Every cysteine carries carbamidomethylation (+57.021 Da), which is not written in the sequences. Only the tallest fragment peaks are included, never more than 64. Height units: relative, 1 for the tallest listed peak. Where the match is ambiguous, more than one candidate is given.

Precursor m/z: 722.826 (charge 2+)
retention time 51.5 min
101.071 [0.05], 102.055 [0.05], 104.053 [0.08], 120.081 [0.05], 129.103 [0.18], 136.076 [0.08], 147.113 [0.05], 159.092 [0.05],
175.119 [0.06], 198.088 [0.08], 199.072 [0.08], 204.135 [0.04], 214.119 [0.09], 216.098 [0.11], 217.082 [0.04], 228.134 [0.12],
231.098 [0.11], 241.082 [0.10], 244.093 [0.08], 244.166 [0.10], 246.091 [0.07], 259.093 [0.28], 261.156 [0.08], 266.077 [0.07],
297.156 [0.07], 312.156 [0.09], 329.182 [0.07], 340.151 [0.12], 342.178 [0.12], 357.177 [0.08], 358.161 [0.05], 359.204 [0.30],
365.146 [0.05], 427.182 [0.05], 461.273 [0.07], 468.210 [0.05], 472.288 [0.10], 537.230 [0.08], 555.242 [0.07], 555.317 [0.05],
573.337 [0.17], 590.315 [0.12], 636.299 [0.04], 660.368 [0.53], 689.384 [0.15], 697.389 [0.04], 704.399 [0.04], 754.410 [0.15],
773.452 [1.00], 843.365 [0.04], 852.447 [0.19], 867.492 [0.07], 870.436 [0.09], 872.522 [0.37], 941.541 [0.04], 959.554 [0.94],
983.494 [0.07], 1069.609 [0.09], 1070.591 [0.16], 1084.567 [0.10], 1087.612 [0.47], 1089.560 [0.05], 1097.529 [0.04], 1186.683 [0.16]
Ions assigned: y8 = 852.447; y1-H2O = 129.103; y7 = 689.384; y6 = 590.315; Imm-M = 104.053; b2-H2O = 199.072; y3 = 261.156; Imm-Y = 136.076; y5 = 461.273; y9 = 983.494; a1 = 102.055; y1 = 147.113; b2 = 217.082; y10 = 1097.529; y2 = 204.135
Best match: ESMNMYVESLGGK, probability 90%
Modified residues: none
Formula: C60H97N15O22S2
From protein: DUF1926 domain-containing protein (FUT82_15495, A0A0B7GZ55)
Observed mass: 1443.637 Da
Looks chimeric with: EEVQSVLSTLPSR (2+, m/z 722.89): y1 = 175.119; b2 = 259.093; b3 = 358.161; y3 = 359.204; y4 = 472.288; y5 = 573.337; y6 = 660.368; y7 = 773.452; y8 = 872.522; y9 = 959.554; y10 = 1087.612; y11 = 1186.683

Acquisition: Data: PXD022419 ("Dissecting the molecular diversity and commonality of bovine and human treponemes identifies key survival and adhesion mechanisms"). Enzyme: trypsin. These spectra were measured on Q Exactive.